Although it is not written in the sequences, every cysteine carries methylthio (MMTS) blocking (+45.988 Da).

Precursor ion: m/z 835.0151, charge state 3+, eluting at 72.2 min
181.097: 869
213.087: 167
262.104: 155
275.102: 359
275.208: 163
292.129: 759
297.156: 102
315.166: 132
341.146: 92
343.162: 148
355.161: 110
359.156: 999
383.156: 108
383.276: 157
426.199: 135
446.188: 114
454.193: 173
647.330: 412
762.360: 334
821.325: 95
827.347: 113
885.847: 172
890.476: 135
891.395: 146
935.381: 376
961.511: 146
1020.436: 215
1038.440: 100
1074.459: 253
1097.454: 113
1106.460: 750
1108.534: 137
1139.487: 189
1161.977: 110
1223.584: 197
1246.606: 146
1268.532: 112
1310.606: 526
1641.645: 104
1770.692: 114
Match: YQGDGIVEDEEETM(ox)EN(deam)NEEKK
Certainty: 80%
Close rivals: YQGDGIVEDEEETM(ox)ENN(deam)EEKK (15%)
Neutral mass: 2502.023 Da
Annotated peaks for the leading candidate: 275.208 [y2], 647.330 [y5], 762.360 [y6], 1038.440 [y8], 1139.487 [y9], 1268.532 [y10], 1641.645 [y13], 821.325 [y13++], 1770.692 [y14], 885.847 [y14++], 935.381 [y15++], 1020.436 [y17++], 292.129 [b2], 1106.460 [b10], 315.166 [y5-H2O++], 1097.454 [y19-H2O++], 1161.977 [y20-NH3++], 275.102 [b2-NH3], 343.162 [GDGI internal]

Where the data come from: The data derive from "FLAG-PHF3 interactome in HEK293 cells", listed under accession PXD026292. Biological source: Homo sapiens. The study identifies PHF3 as a reader of the phosphorylated RNA polymerase II C-terminal domain and a regulator of transcription and mRNA stability. This dataset maps the PHF3 interactome: FLAG-tagged PHF3 was transiently expressed in HEK293T cells and immunoprecipitated with anti-FLAG beads, with empty-vector immunoprecipitations as controls, across several independent experiments. Experimental condition: strain: HEK293T; material: cells (anti-FLAG immunoprecipitate); treatment: empty vector control; time: 48 h after transfection; extract: glycine eluate, trypsin digest. Proteins were proteolysed with trypsin. Acquisition details: instrument Q Exactive, fragmentation HCD.